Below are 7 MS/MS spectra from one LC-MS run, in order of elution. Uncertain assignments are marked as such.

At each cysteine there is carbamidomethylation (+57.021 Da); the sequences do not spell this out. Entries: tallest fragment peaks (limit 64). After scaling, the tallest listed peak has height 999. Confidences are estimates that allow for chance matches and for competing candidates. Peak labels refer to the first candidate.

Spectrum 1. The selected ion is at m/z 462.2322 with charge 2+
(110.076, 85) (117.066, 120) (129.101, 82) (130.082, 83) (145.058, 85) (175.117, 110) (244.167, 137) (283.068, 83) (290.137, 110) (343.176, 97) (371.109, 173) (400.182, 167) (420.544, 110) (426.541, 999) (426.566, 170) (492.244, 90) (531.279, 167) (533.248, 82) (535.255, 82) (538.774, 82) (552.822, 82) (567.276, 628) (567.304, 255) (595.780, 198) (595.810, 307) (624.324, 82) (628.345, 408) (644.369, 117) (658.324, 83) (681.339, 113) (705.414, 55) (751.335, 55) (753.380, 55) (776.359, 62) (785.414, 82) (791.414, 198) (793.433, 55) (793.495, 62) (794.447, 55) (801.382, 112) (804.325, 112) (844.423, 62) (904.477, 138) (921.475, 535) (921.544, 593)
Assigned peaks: nothing assigned
First choice: not identified

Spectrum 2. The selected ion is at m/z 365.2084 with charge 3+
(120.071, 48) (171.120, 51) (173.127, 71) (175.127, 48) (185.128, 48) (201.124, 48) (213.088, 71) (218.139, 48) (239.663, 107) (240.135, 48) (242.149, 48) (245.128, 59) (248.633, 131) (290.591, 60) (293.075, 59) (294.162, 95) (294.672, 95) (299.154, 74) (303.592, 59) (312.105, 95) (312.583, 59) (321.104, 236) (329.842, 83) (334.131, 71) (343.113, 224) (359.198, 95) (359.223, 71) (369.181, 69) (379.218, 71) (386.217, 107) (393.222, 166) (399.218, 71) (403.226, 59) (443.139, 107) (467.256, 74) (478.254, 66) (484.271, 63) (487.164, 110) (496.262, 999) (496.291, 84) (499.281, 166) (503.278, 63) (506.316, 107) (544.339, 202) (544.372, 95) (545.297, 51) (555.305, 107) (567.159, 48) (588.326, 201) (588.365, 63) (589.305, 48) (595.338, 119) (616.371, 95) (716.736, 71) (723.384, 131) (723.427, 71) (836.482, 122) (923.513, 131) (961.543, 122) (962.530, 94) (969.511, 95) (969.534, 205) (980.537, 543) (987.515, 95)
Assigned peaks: y4 = 496.262; y9 = 980.537; b5 = 499.281; y8 = 923.513; y4 2+ = 248.633; y6 = 723.384; y7 = 836.482; y5 = 595.338; y9-H2O = 962.530; y3 = 399.218; y4-H2O = 478.254; b3-H2O = 240.135
First choice: IGSLQVPSHR
Confidence: 0.95

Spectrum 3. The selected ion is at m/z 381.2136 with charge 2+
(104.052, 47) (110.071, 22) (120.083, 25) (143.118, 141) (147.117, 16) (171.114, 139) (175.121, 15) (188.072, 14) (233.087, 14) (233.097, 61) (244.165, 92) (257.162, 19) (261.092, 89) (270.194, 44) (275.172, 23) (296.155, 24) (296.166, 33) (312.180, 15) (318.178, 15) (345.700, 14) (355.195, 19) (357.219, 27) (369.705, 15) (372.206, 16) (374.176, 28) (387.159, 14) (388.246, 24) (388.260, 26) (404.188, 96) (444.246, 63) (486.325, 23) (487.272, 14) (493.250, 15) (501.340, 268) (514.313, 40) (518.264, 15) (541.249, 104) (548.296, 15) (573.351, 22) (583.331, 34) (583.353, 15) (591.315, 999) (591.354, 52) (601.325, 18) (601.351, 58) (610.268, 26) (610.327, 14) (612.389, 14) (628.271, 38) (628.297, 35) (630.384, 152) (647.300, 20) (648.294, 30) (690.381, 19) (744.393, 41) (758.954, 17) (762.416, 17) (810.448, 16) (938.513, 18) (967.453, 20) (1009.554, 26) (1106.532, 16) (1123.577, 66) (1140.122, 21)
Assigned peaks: y5 = 591.315; a2 = 143.118; b2 = 171.114; y2 = 244.165; y4 = 444.246; immonium F = 120.083; y5 2+ = 296.155; y3-H2O = 355.195; y6 = 690.381; precursor-H2O 2+ = 372.206; b3 = 318.178; b5 = 518.264; y6 2+ = 345.700
First choice: AVFAEPK
Confidence: 0.30

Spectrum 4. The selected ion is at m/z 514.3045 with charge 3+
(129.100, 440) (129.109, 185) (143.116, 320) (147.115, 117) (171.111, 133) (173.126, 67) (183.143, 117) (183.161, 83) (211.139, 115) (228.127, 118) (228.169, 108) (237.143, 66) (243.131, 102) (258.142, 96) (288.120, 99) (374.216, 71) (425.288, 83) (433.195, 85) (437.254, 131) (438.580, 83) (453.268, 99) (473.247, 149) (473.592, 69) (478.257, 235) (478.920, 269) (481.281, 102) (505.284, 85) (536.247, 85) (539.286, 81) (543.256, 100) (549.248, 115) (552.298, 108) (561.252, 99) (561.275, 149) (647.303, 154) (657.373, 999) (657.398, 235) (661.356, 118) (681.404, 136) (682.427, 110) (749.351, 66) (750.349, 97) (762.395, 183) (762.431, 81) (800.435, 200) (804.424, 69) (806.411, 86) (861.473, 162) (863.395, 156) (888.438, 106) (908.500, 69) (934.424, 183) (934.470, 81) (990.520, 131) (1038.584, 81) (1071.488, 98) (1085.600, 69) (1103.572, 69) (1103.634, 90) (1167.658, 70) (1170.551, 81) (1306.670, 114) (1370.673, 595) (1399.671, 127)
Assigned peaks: y11 2+ = 657.373; y6 = 762.395; y7 = 861.473; y8 = 990.520; y5 = 661.356; y1 = 147.115; y9 2+ = 552.298; b2 = 228.169; y12 3+ = 481.281; y2-H2O = 258.142; y9-H2O = 1085.600; y9 = 1103.572
First choice: VKPLLEVTKQEEK
Confidence: 0.80

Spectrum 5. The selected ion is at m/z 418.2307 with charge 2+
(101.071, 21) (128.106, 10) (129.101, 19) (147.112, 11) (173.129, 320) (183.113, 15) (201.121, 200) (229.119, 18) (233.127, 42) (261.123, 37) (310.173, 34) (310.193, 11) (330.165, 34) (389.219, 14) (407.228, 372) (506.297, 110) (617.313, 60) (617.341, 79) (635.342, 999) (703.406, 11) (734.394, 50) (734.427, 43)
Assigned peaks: y5 = 635.342; y3 = 407.228; a2 = 173.129; b2 = 201.121; y4 = 506.297; y5-H2O = 617.341; y6 = 734.394; int. PY-CO = 233.127; int. PY = 261.123; y2 = 310.173; b3 = 330.165; y1-H2O = 129.101; int. VE = 229.119; b2-H2O = 183.113; y3-H2O = 389.219; y1 = 147.112
First choice: TVEVPYK
Confidence: 0.95

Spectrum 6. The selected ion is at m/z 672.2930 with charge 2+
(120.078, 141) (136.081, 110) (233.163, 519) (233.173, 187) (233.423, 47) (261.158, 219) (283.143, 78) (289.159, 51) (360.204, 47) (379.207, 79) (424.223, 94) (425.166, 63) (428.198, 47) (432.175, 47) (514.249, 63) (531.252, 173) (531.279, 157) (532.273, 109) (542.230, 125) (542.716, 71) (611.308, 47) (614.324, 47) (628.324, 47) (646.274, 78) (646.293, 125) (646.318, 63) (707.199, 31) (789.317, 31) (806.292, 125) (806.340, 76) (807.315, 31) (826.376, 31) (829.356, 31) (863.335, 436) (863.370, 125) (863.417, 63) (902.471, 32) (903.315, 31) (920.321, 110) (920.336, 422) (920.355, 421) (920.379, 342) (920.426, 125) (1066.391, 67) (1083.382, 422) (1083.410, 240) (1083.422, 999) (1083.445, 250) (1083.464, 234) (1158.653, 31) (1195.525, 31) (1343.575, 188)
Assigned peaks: y10 = 1083.422; a2 = 233.163; y8 = 863.335; y9 = 920.355; b2 = 261.158; precursor = 1343.575; immonium F = 120.078; y6 = 646.293; b3 = 424.223; y10-NH3 = 1066.391; y2 = 289.159; y8 2+ = 432.175; y9-NH3 = 903.315
First choice: FIYGGCGGNENR
Confidence: 0.80

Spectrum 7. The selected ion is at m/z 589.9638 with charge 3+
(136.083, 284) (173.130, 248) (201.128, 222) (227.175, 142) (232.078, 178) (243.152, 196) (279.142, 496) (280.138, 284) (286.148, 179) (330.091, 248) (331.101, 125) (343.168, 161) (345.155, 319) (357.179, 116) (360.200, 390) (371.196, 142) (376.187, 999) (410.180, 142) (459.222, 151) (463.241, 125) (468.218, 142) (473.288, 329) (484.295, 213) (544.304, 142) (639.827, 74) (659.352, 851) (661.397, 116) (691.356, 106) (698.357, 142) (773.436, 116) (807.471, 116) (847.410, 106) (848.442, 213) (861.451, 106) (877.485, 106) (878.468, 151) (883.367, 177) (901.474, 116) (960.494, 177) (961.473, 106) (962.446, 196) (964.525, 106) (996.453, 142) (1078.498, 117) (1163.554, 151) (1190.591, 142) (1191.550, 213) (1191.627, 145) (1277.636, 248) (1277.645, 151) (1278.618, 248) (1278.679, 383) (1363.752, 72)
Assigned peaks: y7 = 659.352; y4 = 360.200; y5 = 473.288; b3 = 345.155; y3-NH3 = 286.148; b2 = 232.078; y4-NH3 = 343.168; y11 = 1163.554; b8 = 996.453; int. DAIG = 357.179; y9 = 901.474
First choice: ACLIFFDEIDAIGGAR
Confidence: 0.90

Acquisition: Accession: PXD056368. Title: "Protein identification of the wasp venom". Descriptive proteome analysis of the venom of the wasp Vespa mandarinia, alongside peptidome and metabolome analyses, to catalogue venom proteins, toxic peptides and bioactive metabolites. This dataset has a single proteomics run and no comparison groups. Recorded for this sample: organism: Vespa mandarinia; material: venom sac (female wasp); extract: acetone-precipitated protein, SDS-PAGE in-gel tryptic digest. For digestion, trypsin was used. MS instrument: TripleTOF 5600+.